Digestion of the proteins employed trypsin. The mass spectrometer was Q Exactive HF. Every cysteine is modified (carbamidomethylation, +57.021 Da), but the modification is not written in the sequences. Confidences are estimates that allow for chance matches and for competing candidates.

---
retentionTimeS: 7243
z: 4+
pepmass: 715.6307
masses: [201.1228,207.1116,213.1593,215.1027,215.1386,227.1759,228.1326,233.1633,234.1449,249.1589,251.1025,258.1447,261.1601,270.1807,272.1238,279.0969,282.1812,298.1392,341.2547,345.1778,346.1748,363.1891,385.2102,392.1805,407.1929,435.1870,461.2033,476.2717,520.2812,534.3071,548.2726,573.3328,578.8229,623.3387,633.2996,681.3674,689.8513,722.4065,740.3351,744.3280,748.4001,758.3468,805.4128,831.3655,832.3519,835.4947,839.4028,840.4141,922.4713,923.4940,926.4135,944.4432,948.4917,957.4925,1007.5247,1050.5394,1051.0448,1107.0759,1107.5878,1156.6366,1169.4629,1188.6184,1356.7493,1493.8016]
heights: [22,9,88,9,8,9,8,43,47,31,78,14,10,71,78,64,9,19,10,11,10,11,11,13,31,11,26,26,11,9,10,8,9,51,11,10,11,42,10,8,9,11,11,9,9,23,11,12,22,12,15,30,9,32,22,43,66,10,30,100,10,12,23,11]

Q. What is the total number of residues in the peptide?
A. 26 amino acid residues.

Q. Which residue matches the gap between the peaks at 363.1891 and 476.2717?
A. The gap amounts to 113.0826; the matching residue is leucine or isoleucine (L/I) at residue mass 113.0841.

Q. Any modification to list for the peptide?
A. Nope.

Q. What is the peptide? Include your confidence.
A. LVGVDYLSVAAYDHSIPSHLVFLESK (confidence 0.99)

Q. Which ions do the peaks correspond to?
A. y(10)+ = 1156.6366, b(2)+ = 213.1593, int(DY-CO) = 251.1025, int(GVD) = 272.1238, b(3)+ = 270.1807, y(19)++ M+1 = 1051.0448, int(DY) = 279.0969, y(5)+ = 623.3387, y(2)+ = 234.1449, int(FL-CO) = 233.1633, y(19)++ = 1050.5394, y(6)+ = 722.4065, y(17)++ = 957.4925, y(4)+ = 476.2717, y(7)+ = 835.4947, y(12)+ = 1356.7493, int(LS) = 201.1228, int(SVA) = 258.1447, int(DYL) = 392.1805, y(21)++ = 1188.6184, int(GVDY) = 435.1870, y(3)+ = 363.1891, y(13)+ = 1493.8016, int(SIPS) = 385.2102, y(3)-H2O+ = 345.1778, int(PSHLVF) = 681.3674, int(FL) = 261.1601, y(20)++ = 1107.0759, y(17)-H2O++ = 948.4917, y(10)++ = 578.8229, int(PSHLV) = 534.3071, int(VD) = 215.1027

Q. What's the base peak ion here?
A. You are looking at y(10)+ at m/z 1156.6366, which corresponds to the last 10 residues (PSHLVFLESK), charge 1+.

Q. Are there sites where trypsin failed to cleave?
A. Missed cleavages: none.

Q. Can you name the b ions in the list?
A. b2 and b3.